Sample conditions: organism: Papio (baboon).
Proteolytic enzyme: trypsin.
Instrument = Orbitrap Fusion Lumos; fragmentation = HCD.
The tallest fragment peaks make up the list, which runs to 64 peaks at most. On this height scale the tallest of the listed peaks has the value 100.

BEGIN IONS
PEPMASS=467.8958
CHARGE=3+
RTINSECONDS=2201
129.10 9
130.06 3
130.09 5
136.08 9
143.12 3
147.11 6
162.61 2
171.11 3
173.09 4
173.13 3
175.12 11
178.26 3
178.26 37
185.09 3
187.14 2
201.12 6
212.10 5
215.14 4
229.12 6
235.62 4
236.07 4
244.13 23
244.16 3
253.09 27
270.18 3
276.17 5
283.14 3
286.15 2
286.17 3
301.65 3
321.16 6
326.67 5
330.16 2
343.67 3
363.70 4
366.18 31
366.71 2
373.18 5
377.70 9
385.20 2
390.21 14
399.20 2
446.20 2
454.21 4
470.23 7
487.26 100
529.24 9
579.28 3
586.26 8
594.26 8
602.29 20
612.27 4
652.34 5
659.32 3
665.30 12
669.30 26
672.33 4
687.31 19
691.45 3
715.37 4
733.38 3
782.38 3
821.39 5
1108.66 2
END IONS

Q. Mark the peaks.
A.
- imm(Y), 136.08
- y1, 175.12
- internal-TL-CO, 187.14
- internal-LD-CO, 201.12
- internal-PN, 212.10
- internal-TL, 215.14
- internal-LD, 229.12
- y4-NH3 2+, 235.62
- y4 2+, 244.13
- b2, 253.09
- y2, 276.17
- y5 2+, 301.65
- internal-TLD, 330.16
- b3, 366.18
- y3-NH3, 373.18
- y3, 390.21
- y4-NH3, 470.23
- y4, 487.26
- b4, 529.24
- b5, 586.26
- y5, 602.29
- a6, 659.32
- b6-H2O, 669.30
- b6, 687.31
- y6, 715.37
- b7-H2O, 782.38

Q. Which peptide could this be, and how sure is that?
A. DHLYGTLDPNTR
Confidence: confident

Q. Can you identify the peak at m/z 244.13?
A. The peak at m/z 244.13 belongs to y4 2+, i.e. the last 4 residues (PNTR), charge 2+.

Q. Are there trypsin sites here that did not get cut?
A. No missed cleavages.

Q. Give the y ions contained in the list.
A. y1, y2, y3, y4, y5 and y6.

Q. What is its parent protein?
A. Cytoplasmic dynein 1 heavy chain 1 (DYNC1H1, A0A2I3M4W4, Papio anubis), residues 2262 to 2273.